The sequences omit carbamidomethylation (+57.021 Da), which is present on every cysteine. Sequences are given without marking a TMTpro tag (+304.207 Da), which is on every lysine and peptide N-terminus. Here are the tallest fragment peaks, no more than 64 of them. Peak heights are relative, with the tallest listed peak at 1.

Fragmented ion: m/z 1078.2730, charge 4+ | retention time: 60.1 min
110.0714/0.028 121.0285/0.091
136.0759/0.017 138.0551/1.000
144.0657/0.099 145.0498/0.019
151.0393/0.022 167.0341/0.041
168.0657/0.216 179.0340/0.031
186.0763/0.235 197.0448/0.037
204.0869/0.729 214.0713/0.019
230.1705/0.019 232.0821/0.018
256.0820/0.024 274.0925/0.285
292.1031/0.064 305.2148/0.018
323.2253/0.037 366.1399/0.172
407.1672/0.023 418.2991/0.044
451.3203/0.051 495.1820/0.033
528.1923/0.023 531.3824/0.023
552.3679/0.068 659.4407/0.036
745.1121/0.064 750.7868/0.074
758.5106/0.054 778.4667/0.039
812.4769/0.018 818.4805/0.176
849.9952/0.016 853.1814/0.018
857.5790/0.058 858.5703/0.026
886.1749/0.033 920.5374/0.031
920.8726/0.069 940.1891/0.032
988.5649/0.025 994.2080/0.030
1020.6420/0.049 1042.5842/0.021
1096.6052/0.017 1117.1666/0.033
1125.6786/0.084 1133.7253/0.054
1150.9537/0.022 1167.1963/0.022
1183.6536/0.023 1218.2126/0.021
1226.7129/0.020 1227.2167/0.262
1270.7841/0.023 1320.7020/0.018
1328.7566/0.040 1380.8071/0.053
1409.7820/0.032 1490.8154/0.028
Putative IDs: {"LLQVVYLHSNN(+2059.73)ITK": "high"}
Elemental formula: C170[13C]14H303N27[15N]4O84
Theoretical neutral mass: 4309.0742 Da
Precursor error: -2.6 ppm
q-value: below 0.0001
Source protein: Biglycan (BGN, P21810)
Taxon: Homo sapiens
Observed mass: 4309.063 Da
Residues whose order the peaks leave open: S9-I12
Fragment annotation: y1 at 451.3203, y2 at 552.3679, b1 at 418.2991, b2 at 531.3824, b3 at 659.4407, b4 at 758.5106, b5 at 857.5790, b6 at 1020.6420, b7 at 1133.7253, b8 at 1270.7841, b12(2+) at 849.9952, ox HexNAc fragment at 138.0551, ox HexNAc fragment at 144.0657, ox HexNAc-2H2O at 168.0657, ox HexNAc-H2O at 186.0763, ox HexNAc at 204.0869, ox NeuAc-H2O at 274.0925, ox NeuAc at 292.1031, ox HexHexNAc at 366.1399, ox Hex2HexNAc at 528.1923, Y0(3+) at 750.7868, Y1(3+) at 818.4805, Y2(3+) at 886.1749, Y3(3+) at 940.1891, Y4(3+) at 994.2080, Y0(2+) at 1125.6786, Y1(2+) at 1227.2167, Y2(2+) at 1328.7566, Y3(2+) at 1409.7820, Y4(2+) at 1490.8154, Imm-H at 110.0714, Imm-Y at 136.0759, intact tag at 305.2148

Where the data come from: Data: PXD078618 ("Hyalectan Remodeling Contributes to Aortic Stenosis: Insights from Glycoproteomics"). Taxon: Homo sapiens. Experimental condition: material: aortic valve leaflet; extract: guanidine HCl extract, glycopeptide enriched (HILIC-Z); multiplexed groups: control valve, noncalcified and calcified regions of diseased valve, pooled reference. Enzymatic digestion was performed using trypsin. Measured on Orbitrap Ascend (HCD).